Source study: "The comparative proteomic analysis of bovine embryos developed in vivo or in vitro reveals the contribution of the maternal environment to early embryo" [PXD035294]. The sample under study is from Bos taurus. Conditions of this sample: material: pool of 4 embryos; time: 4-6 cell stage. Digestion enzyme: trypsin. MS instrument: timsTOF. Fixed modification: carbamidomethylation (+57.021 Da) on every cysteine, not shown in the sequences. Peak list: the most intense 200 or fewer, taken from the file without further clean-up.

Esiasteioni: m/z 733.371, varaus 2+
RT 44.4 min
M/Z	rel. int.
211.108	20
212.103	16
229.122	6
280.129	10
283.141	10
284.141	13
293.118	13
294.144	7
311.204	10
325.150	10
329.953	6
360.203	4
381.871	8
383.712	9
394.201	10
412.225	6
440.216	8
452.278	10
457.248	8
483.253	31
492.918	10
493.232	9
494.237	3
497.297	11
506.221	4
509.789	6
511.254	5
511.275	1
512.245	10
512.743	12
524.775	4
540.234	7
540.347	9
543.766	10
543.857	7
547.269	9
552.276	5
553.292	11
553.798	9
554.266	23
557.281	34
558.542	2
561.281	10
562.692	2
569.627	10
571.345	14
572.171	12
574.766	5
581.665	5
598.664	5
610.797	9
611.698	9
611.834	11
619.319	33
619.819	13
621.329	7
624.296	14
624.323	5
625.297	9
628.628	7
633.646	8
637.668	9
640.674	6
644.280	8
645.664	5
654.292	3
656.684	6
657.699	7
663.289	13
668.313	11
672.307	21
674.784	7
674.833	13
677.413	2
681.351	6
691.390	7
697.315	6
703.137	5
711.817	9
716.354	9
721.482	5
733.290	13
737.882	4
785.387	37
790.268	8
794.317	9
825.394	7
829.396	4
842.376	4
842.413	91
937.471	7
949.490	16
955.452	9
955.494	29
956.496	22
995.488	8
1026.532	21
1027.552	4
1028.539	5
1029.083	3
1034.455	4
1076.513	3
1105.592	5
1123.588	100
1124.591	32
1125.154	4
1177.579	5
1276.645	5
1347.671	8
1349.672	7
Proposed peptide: EVNPALGIDCLHK (prob. 99%)
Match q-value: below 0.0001; Protein's organism: Bos taurus
Peaks accounted for: 211.108 (b2-18), 212.103 (int NP), 229.122 (b2), 325.150 (b3-18), 440.216 (b4), 483.253 (a5), 493.232 (b5-18), 494.237 (b5-18 iso1), 511.254 (b5), 553.292 (y10-18^2+), 553.798 (y10-18^2+ iso1), 557.281 (y4), 610.797 (y11-17^2+), 619.319 (y11^2+), 619.819 (y11^2+ iso1), 624.323 (b6), 654.292 (y5-18), 672.307 (y5), 681.351 (b7), 785.387 (y6), 825.394 (y7-17), 842.413 (y7), 937.471 (y8-18), 955.494 (y8), 956.496 (y8 iso1), 1026.532 (y9), 1105.592 (y10-18), 1123.588 (y10), 1124.591 (y10 iso1)